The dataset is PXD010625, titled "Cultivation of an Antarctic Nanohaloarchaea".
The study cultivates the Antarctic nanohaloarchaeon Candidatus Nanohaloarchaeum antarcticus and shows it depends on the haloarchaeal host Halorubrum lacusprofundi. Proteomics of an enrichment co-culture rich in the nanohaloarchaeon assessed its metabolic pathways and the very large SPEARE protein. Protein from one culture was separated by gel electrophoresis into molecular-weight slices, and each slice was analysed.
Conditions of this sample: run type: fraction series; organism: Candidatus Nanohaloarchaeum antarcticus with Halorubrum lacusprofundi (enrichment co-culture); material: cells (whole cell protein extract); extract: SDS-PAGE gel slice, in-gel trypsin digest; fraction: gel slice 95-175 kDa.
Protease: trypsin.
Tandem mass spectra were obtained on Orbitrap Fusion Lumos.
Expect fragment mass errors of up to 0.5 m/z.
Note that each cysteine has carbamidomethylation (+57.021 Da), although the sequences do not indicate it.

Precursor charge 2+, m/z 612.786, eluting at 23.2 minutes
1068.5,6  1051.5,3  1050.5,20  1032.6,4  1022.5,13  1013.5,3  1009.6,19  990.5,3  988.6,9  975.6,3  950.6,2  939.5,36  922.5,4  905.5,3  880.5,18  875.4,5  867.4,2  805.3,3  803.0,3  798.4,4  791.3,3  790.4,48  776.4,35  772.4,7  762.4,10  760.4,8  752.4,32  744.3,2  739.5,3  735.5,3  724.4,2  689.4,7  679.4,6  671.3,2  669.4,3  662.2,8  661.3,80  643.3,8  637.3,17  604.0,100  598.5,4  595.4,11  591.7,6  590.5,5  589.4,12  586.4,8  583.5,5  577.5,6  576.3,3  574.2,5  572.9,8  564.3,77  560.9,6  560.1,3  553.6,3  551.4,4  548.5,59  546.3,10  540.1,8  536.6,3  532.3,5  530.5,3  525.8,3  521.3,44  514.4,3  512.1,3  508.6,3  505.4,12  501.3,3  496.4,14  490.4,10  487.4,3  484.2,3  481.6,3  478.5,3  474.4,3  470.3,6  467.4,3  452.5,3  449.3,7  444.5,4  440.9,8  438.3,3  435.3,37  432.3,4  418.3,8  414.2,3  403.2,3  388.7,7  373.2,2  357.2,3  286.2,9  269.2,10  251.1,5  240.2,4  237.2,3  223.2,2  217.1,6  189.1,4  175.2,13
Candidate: ERYPDEPYR
Confidence: firm
Competing matches: n/a
Calculated monoisotopic mass: 1223.5571 Da; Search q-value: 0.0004; Measured neutral mass: 1223.557 Da
Interpreted peaks: 175.2 (y1+), 435.3 (y3+), 564.3 (y4+), 679.4 (y5+), 776.4 (y6+), 939.5 (y7+), 548.5 (y8++), 286.2 (b2+), 449.3 (b3+), 546.3 (b4+), 661.3 (b5+), 790.4 (b6+), 1050.5 (b8+), 269.2 (b2-NH3+), 643.3 (b5-H2O+), 772.4 (b6-H2O+), 1032.6 (b8-H2O+), 762.4 (a6+), 1022.5 (a8+), 604.0 (prec-H2O++), 662.2 (b5+ iso1), 791.3 (b6+ iso1), 1051.5 (b8+ iso1)